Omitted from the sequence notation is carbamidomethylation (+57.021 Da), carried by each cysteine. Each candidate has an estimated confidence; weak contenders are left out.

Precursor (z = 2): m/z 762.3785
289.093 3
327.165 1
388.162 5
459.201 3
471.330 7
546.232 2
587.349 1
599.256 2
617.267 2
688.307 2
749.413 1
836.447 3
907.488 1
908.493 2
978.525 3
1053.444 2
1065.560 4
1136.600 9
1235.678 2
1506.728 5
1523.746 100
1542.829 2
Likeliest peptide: CQVASAASYDPVKK (99%)
PTMs: only the fixed ones
Monoisotopic mass: 1522.7450 Da
Error: -1.7 ppm
Cleavages seen: 8 of 13
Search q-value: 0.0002
From protein: Anaphase-promoting complex subunit 5 (Anapc5, Q8BTZ4)
Species: Mus musculus
Order not fixed by the main ion series: C1-Q2, Y9-D10, P11-K14
Identified fragments:
- 289.093: b2
- 388.162: b3
- 459.201: b4
- 471.330: y4
- 546.232: b5
- 599.256: b6-H2O
- 617.267: b6
- 688.307: b7
- 749.413: y6
- 836.447: y7
- 907.488: y8
- 978.525: y9
- 1053.444: b10
- 1065.560: y10
- 1136.600: y11
- 1235.678: y12
- 1523.746: parent

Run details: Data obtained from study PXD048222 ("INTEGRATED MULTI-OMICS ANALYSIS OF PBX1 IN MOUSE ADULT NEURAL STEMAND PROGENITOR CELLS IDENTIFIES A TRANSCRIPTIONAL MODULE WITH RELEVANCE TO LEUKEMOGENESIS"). The specimen is from Mus musculus. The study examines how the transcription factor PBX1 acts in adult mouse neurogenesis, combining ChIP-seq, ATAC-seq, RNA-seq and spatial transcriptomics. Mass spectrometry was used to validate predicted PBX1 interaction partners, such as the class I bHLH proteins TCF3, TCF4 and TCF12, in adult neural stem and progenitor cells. Digestion protease: trypsin. Recorded on timsTOF Pro 2. These are deconvoluted peaks, so an ion of higher charge, the precursor included, can appear at its 1+ m/z.